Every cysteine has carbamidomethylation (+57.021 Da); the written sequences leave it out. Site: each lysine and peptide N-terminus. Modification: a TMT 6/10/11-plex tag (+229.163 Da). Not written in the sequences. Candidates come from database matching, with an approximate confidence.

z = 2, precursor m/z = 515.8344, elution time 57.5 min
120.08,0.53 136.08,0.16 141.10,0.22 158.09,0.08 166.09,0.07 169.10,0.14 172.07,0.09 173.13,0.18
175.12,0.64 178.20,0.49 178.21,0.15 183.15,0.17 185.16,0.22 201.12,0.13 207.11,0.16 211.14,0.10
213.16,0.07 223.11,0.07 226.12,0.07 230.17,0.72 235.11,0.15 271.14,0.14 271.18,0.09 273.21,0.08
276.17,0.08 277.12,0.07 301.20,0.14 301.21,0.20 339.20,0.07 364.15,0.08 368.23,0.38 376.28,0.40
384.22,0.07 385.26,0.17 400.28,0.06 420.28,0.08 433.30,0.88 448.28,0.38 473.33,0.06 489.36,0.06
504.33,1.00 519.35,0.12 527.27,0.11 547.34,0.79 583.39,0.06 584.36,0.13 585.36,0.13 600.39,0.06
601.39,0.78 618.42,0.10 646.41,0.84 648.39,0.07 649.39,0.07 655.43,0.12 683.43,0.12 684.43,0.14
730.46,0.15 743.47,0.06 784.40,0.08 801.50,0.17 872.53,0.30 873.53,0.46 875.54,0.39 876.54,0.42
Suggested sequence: AFVVPIR
Estimated confidence: almost certain, 98%
Modified residues: only the fixed ones; Formula: C47[13C]4H84N11[15N]O10; Monoisotopic mass: 1029.6538 Da; Mass error: +0.4 ppm; Matched intensity: 37%; Bond coverage: 6 of 6; Order taken from the database: none
Assignments: 120.08 (Imm-F), 158.09 (y1-NH3), 175.12 (y1), 230.17 (tag ion), 271.18 (y2-NH3), 273.21 (a1), 301.21 (b1), 368.23 (y3-NH3), 385.26 (y3), 420.28 (a2), 448.28 (b2), 519.35 (a3), 547.34 (b3), 583.39 (y5), 618.42 (a4), 646.41 (b4), 730.46 (y6), 743.47 (b5)

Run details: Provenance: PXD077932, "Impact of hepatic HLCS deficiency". Organism(s): Mus musculus. Experimental condition: run type: fraction series; material: liver; genotype: Hlcs floxed; time: 24 h fasted; tmt mix: eGFP-injected control and iCre-injected Hlcs liver knockout; fraction: 4. enzyme=trypsin. MS instrument: Orbitrap Fusion Lumos | fragmentation: HCD.